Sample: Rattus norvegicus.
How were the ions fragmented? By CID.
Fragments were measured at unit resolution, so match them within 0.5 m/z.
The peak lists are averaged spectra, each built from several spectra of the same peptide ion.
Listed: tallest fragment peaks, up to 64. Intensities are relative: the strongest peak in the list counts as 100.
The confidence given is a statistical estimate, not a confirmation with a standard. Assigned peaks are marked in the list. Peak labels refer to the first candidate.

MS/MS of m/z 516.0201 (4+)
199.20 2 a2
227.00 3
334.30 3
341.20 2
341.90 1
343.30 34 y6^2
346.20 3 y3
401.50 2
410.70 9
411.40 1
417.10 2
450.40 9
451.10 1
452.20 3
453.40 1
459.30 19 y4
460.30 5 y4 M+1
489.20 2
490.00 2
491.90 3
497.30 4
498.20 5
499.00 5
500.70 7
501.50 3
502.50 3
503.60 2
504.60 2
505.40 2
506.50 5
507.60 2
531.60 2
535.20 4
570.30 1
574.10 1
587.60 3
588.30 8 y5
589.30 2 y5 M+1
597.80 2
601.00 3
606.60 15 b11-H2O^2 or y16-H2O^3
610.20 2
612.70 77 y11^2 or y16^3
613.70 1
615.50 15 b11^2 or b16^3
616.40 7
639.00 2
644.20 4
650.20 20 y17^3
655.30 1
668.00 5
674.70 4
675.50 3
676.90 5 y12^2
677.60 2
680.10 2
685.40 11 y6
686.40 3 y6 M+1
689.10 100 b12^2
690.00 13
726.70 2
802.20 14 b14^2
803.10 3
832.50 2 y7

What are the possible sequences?
1) LIDHMVQSHPAFPELQAK (prob. 99%)

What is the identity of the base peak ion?
Peak m/z 689.10 -> b12^2: the first 12 residues (LIDHMVQSHPAF), charge 2+.

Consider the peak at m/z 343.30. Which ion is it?
The peak at m/z 343.30 is the ion y6^2, which here means the last 6 residues (PELQAK), charge 2+.

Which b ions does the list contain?
b12 and b14.

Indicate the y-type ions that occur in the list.
y3, y4, y5, y6, y7, y12 and y17.